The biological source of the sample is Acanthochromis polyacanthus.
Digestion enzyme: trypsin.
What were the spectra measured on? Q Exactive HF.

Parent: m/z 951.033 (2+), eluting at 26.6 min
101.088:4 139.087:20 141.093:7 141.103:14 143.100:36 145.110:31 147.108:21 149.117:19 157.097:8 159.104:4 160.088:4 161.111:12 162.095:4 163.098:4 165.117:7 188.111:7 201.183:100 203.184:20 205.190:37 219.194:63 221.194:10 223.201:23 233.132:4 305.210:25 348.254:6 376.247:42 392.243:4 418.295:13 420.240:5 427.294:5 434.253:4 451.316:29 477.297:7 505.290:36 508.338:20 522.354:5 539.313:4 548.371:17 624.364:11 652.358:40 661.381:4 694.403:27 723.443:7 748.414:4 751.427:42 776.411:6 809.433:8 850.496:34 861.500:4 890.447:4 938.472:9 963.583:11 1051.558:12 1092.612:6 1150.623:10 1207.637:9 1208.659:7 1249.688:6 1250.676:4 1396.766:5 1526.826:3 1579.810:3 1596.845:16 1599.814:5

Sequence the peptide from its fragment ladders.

The precursor's neutral mass is 1900.051 Da, given m/z 951.033 and charge 2+.

For the y series, read from the C-terminus and start from water plus a proton (19.018):
y1 451.316: +432.298 = K(+304.21)
y2 508.338: +57.022 = G
y? 694.403: +186.065 = tentatively W, or A + D, or E + G, order unknown
y? 809.433: +115.030 = D
y? 938.472: +129.039 = E
y? 1051.558: +113.086 = L/I
y? 1150.623: +99.065 = V
y? 1249.688: +99.065 = V
y? 1396.766: +147.078 = F
The gap from the last y ion to the whole peptide (MH+) is 504.29, which corresponds to tentatively A + E, after taking off the terminal +304.21, order unknown

Take a proton (1.007) as the start and read the b series from the N-terminus:
b1 376.247: +375.240 = A with the terminal +304.21
b2 505.290: +129.043 = E
b3 652.358: +147.068 = F
b4 751.427: +99.069 = V
b5 850.496: +99.069 = V
b6 963.583: +113.087 = L/I
b7 1092.612: +129.029 = E
b8 1207.637: +115.025 = D

Sequence with mass gaps: (itraq8)-AEFVVLED[186.065 Da]GK(itraq8). L = Leu or Ile.

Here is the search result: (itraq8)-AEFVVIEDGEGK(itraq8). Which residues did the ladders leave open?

186.065 Da is GE, whose residues add up to 186.064.
Total: 1900.040 Da calculated, 1900.051 Da from the precursor.

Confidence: highly likely
Fragment ions: tag ion (305.210) | a1 (348.254) | b1 (376.247) | y1 (451.316) | a2 (477.297) | b2 (505.290) | y2 (508.338) | a3 (624.364) | b3 (652.358) | y4 (694.403) | b4 (751.427) | y5 (809.433) | b5 (850.496) | y6 (938.472) | b6 (963.583) | y7 (1051.558) | b7 (1092.612) | y8 (1150.623) | b8 (1207.637) | y9 (1249.688) | y10 (1396.766)